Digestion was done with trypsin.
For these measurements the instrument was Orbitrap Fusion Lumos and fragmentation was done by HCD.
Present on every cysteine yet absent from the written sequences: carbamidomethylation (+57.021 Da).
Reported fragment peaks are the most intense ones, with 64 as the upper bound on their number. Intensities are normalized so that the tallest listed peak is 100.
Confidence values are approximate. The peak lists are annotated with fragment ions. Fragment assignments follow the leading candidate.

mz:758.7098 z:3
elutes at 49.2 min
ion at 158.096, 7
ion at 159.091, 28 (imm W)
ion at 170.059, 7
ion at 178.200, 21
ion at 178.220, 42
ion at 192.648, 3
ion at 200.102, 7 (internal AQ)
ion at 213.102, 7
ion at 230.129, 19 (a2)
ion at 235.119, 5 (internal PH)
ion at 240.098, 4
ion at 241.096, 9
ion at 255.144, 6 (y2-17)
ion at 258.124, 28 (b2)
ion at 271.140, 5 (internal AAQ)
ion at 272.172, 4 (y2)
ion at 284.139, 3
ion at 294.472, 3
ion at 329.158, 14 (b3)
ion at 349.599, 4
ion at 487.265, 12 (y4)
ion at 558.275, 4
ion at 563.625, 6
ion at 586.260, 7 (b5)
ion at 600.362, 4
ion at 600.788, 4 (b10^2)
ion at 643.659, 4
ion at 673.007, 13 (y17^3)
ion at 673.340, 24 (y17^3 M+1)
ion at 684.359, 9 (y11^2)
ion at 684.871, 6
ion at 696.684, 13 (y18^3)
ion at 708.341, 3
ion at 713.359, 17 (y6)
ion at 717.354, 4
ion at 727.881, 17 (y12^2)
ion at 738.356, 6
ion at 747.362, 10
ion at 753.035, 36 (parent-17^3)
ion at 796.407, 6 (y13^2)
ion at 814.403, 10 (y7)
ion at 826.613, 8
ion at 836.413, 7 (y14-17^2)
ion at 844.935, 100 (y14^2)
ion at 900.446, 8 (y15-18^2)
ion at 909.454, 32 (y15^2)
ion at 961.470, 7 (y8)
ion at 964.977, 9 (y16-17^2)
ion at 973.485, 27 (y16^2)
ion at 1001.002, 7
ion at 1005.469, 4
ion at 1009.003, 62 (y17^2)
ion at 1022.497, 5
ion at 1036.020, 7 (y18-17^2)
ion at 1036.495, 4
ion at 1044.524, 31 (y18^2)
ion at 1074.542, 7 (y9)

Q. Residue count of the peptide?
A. Residue count: 19.

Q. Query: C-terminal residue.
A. Arginine [R].

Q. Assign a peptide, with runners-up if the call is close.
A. WAAQEPHSHRIFTPETNPR, 0.99